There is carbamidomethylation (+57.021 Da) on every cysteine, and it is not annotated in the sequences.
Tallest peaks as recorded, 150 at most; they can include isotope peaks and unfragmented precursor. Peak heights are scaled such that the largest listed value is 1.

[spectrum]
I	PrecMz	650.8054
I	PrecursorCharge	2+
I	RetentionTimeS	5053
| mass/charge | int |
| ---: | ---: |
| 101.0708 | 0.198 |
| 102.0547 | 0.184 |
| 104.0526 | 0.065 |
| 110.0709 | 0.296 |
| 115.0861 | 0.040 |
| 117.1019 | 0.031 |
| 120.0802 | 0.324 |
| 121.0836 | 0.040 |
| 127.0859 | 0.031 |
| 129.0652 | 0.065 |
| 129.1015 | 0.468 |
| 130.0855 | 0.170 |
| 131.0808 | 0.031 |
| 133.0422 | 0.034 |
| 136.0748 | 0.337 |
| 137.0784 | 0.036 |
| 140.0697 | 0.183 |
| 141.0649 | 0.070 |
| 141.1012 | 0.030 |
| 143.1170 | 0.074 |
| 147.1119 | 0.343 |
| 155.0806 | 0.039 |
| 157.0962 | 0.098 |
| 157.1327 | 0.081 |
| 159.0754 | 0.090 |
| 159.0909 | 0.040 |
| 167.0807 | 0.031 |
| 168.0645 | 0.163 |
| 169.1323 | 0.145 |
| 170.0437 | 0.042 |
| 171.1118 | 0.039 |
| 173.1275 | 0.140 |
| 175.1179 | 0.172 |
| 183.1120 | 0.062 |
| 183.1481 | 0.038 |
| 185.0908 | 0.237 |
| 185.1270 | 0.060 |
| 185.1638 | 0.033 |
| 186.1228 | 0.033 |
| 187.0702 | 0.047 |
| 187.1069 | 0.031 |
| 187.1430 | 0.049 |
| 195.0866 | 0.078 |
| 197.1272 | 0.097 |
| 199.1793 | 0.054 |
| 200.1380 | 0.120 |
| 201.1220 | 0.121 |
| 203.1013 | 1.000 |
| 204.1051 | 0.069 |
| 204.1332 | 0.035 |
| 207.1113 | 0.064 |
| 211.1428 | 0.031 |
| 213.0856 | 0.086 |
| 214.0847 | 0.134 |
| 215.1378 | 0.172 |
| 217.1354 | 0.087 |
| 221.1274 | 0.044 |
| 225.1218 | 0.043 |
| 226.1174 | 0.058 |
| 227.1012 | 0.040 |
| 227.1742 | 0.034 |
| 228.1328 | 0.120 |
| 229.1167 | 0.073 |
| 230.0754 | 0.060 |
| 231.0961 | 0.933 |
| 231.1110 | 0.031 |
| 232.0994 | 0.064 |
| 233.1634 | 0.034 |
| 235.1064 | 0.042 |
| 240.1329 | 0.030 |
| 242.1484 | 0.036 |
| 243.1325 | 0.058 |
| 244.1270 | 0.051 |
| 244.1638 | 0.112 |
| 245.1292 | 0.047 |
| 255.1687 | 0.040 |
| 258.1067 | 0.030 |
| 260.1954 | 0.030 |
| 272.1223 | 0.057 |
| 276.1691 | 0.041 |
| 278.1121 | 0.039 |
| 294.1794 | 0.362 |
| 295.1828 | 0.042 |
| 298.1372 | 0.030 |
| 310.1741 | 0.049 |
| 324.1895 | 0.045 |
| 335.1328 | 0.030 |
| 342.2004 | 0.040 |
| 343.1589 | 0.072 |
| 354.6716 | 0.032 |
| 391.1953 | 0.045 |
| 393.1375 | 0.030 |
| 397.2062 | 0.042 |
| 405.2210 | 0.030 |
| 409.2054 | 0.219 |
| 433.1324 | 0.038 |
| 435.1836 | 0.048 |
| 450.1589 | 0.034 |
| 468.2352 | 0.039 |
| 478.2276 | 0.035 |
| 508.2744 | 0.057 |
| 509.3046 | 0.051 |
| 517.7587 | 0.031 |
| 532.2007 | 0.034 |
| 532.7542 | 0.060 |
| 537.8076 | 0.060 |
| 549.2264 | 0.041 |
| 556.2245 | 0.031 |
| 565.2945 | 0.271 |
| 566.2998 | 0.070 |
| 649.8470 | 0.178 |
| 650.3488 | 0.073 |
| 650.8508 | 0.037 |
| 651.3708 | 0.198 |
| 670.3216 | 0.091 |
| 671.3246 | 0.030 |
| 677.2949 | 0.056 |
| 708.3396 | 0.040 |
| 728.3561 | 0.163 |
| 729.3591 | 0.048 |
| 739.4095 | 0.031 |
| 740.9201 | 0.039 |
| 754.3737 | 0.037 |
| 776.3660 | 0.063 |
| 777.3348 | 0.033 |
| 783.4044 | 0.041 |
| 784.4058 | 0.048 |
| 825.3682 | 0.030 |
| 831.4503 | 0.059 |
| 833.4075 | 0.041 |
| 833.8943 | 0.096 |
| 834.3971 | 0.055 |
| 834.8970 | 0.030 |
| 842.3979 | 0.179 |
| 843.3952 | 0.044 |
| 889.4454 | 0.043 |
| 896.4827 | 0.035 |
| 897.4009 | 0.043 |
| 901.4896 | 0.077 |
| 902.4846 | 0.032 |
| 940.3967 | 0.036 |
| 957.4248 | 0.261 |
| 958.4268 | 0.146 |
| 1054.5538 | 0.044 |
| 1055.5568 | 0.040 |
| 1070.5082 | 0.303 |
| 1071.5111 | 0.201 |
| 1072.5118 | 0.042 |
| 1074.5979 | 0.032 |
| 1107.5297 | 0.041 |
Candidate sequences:
1. TELDNYGVDFK, probability 0.99
Modified residues: none
Residues the ladder does not order: T1-E2
Annotation: y1+ (147.1119), y2+ (294.1794), y3+ (409.2054), y4+ (508.2744), y5+ (565.2945), y6+ (728.3561), y7+ (842.3979), y8+ (957.4248), y9+ (1070.5082), b2+ (231.0961), y1-H2O+ (129.1015), y1-NH3+ (130.0855), y2-H2O+ (276.1691), y3-H2O+ (391.1953), y7-NH3+ (825.3682), y8-NH3+ (940.3967), b2-H2O+ (213.0856), b5-NH3+ (556.2245), a2+ (203.1013), int. GV (157.0962), int. LD-CO (201.1220), int. EL-CO (215.1378), int. EL-H2O (225.1218), int. LD (229.1167), int. DN (230.0754), int. EL (243.1325), int. GVD (272.1223), int. NY (278.1121), int. NYG (335.1328), int. LDN (343.1589), int. DNY (393.1375), int. YGVD (435.1836), int. DNYG (450.1589), imm(E) (102.0547), imm(F) (120.0802), imm(Y) (136.0748), imm(F) isotope (121.0836), imm(Y) isotope (137.0784), a2+ isotope (204.1051), b2+ isotope (232.0994), y2+ isotope (295.1828), y5+ isotope (566.2998), y6+ isotope (729.3591), y7+ isotope (843.3952), y8+ isotope (958.4268), y9+ isotope (1071.5111), y9+ 2nd isotope (1072.5118)

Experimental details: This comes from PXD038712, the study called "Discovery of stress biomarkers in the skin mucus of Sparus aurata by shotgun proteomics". The sample is from Sparus aurata. Conditions of this sample: material: skin mucus; treatment: repeated net-handling. Digestion enzyme: trypsin. The mass spectrometer was Q Exactive.